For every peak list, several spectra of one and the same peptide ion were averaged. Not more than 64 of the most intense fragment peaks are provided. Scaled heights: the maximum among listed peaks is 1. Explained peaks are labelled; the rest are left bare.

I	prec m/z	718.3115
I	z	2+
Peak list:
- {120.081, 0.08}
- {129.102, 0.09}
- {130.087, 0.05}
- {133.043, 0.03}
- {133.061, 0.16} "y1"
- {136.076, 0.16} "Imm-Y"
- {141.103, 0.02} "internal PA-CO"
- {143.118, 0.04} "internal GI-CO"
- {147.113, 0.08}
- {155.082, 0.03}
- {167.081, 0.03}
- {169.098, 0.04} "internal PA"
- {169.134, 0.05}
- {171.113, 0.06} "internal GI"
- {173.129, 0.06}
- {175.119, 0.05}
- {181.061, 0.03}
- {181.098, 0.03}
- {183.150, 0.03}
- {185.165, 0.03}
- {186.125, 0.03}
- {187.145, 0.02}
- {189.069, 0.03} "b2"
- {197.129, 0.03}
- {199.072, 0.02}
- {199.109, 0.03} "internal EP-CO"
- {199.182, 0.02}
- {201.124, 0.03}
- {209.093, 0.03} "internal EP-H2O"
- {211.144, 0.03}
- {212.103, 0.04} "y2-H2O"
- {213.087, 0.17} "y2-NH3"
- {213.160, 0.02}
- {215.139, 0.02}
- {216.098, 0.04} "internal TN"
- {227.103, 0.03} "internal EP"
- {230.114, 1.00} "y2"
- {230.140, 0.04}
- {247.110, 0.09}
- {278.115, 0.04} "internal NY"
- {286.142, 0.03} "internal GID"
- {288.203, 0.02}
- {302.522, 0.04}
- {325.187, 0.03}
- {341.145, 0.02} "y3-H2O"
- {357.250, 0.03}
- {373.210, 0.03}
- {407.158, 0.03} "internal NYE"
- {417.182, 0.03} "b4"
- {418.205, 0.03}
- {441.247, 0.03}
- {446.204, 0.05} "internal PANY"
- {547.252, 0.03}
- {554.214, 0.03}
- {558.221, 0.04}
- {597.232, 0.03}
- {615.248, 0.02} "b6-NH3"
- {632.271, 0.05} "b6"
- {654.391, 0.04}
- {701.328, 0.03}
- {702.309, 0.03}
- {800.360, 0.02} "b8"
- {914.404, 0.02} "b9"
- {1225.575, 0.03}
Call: MGIDTNPANYEPN
P(correct): 0.99
Modified residues: none
Elemental formula: C60H90N16O23S
Monoisotopic mass: 1434.6085 Da
Backbone bonds with an ion: 7 of 12
Source protein: Catalase HPII (katE, P21179)
Protein's organism: Escherichia coli
Residues whose order the peaks leave open: M1-G2, I3-D4, T5-N6, P7-A8, Y10-E11

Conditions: Organism of origin: Escherichia coli. For these spectra the fragmentation method was HCD.